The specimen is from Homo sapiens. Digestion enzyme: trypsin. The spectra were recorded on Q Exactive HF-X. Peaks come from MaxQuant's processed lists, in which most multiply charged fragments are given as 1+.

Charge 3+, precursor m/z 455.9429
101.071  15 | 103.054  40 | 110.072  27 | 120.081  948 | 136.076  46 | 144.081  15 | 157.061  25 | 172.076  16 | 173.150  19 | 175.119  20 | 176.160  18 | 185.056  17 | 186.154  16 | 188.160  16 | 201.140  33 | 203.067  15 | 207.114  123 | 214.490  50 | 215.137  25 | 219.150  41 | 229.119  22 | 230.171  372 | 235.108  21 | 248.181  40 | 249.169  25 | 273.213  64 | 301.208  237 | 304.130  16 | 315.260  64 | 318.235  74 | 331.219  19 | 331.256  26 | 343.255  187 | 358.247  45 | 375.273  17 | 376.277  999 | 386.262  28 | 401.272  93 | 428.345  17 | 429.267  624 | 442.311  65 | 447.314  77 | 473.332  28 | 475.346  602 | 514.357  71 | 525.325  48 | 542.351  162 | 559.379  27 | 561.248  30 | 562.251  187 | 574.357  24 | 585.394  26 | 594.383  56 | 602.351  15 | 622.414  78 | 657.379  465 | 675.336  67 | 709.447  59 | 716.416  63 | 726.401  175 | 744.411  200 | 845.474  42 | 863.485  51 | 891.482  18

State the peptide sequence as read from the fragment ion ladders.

Precursor neutral mass is 1364.807 Da (m/z 455.9429, charge state 3+).

The y ions, taken from the C-terminus, build up from water plus a proton (19.018):
y1 376.277: +357.259 = K(+229.16)
y2 475.346: +99.069 = V
y3 622.414: +147.068 = F
y4 709.447: +87.033 = S
Between the last y ion and the whole peptide (MH+): 656.37 = an unread stretch

In the b series, reading runs from the N-terminus and begins at a proton (1.007):
b1 301.208: +300.201 = A with the terminal +229.16
b2 429.267: +128.059 = Q
b3 542.351: +113.084 = L/I
b4 657.379: +115.028 = D
b5 744.411: +87.032 = S
b6 891.482: +147.071 = F
Gap from the last b ion to MH+ - H2O: 456.32 = tentatively K(+229.16) + V, order unknown

So the match is [TMT6plex]-AQLDSFVK[TMT6plex], and its mass works out to 1364.807 Da. Caveat: nothing in these steps tells L from I.

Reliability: 0.99
Matched peaks:
101.071 → Imm-Q
120.081 → Imm-F
185.056 → int. DS-H2O
203.067 → int. DS
207.114 → int. SF-CO
229.119 → int. LD
230.171 → whole tag
235.108 → int. SF
273.213 → a1
301.208 → b1
376.277 → y1
401.272 → a2
429.267 → b2
475.346 → y2
514.357 → a3
525.325 → b3-NH3
542.351 → b3
622.414 → y3
657.379 → b4
709.447 → y4
716.416 → a5
726.401 → b5-H2O
744.411 → b5
863.485 → a6
891.482 → b6